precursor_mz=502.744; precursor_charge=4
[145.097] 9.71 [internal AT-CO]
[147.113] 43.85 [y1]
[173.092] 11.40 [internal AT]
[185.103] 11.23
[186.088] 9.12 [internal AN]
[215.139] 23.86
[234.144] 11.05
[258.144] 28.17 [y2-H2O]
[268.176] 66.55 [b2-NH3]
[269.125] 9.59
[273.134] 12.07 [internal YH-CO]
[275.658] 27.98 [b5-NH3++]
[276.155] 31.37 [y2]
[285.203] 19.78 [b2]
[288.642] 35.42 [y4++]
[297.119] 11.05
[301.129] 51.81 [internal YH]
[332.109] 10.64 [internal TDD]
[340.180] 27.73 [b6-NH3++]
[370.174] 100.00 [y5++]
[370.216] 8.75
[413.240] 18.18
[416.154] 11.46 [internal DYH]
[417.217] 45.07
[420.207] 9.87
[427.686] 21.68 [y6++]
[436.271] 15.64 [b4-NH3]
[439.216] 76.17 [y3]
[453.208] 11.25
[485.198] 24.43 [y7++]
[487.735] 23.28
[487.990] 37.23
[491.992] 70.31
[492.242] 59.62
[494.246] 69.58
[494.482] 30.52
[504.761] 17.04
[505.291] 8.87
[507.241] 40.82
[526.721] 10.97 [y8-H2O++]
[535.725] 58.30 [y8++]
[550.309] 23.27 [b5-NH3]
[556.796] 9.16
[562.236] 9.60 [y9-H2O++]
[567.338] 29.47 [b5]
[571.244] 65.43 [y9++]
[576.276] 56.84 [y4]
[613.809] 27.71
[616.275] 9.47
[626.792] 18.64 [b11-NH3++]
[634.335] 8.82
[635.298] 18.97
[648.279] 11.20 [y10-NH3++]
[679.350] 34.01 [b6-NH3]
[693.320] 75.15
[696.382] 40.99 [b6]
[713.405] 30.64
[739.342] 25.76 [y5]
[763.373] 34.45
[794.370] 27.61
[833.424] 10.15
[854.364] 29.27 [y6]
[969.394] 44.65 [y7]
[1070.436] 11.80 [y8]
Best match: KRPANEK[Carbamyl]ATDDYHYEK [98%]
Calculated mass: 2006.9446 Da; Protein match: Splicing factor C9orf78 (C9orf78, Q9NZ63); Neutral mass: 2006.947 Da; Order not shown by the fragments: K1-R2, P3-N5

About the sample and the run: The origin of the sample is Homo sapiens. The digestion used trypsin. The fragmentation method was HCD.